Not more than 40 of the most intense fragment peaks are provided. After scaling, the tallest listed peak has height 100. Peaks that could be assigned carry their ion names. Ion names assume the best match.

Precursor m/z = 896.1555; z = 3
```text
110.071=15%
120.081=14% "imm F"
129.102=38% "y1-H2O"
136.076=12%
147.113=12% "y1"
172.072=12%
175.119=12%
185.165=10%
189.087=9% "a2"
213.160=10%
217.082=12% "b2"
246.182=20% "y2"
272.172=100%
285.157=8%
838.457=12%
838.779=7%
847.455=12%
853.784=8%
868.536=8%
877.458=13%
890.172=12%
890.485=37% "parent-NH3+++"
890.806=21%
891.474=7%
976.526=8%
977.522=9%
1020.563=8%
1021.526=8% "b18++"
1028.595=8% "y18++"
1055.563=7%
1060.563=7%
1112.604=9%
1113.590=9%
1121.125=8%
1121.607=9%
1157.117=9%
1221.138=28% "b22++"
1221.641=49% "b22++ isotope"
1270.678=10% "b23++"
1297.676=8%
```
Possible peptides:
1) SETELAPEERLLRAIFGEKAAEVK - 0.60
Measured neutral mass: 2685.445 Da

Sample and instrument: Species: Akkermansia muciniphila ATCC BAA-835. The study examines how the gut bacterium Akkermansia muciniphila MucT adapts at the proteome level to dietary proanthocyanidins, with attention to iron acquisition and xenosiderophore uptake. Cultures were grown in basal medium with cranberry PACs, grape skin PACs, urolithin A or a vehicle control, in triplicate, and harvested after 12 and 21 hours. Cell pellets lysed by sonication in Tris buffer, proteins reduced, alkylated and trypsin digested; peptides analysed by nanoLC-MS/MS on an nLC1000 with an Orbitrap Exploris 480. Sample conditions: strain: MucT (ATCC BAA-835); material: cells; medium: basal medium; treatment: vehicle control; time: 12 h. Enzymatic digestion was performed using trypsin. Mass spectrometer: Orbitrap Exploris 480. Fragmentation method: HCD.